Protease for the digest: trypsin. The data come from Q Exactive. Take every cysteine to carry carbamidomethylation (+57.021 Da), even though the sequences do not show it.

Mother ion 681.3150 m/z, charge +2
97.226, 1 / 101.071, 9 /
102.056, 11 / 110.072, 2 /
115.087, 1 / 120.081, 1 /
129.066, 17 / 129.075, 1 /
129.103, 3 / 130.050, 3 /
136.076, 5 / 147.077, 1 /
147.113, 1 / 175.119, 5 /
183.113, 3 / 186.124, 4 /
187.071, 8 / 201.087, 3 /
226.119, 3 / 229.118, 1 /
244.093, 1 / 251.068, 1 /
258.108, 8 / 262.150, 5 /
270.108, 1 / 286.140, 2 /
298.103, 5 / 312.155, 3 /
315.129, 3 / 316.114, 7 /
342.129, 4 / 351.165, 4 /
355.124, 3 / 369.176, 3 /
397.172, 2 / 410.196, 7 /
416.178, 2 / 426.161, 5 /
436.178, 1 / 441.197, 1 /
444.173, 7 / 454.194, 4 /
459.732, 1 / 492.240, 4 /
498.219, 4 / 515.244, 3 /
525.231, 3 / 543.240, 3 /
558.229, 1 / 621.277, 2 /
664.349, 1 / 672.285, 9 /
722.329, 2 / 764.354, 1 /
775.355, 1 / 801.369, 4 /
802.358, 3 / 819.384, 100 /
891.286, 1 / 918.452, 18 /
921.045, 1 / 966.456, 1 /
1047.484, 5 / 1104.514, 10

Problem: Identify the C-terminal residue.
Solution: Residue: arginine (R).

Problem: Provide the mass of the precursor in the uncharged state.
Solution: 1360.615 Da, obtained as 2 × (m/z − 1.00728).

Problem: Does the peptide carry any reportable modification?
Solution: No, there is none to report.

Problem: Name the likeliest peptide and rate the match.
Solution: GAEGEVPTETESR 0.99

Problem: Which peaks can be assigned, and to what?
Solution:
101.071	a(2)+
102.056	Imm-E
129.066	b(2)+
175.119	y(1)+
187.071	int EG
201.087	int AE
229.118	int EV
258.108	b(3)+
262.150	y(2)+
286.140	int GEV
298.103	int EGE-H2O
315.129	b(4)+
316.114	int EGE
410.196	y(7)++
416.178	a(5)+
426.161	b(5)-H2O+
444.173	b(5)+
459.732	y(8)++
492.240	y(4)+
515.244	y(9)-H2O++
525.231	b(6)-H2O+
543.240	b(6)+
621.277	y(5)+
722.329	y(6)+
801.369	y(7)-H2O+
802.358	y(7)-NH3+
819.384	y(7)+
918.452	y(8)+
1047.484	y(9)+
1104.514	y(10)+

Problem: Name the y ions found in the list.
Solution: y1, y2, y4, y5, y6, y7, y8, y9 and y10.

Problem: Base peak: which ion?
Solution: m/z 819.384: y(7)+, the last 7 residues (PTETESR), charge 1+.

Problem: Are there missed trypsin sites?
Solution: None were missed.

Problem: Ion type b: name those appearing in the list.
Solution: b2, b3, b4, b5 and b6.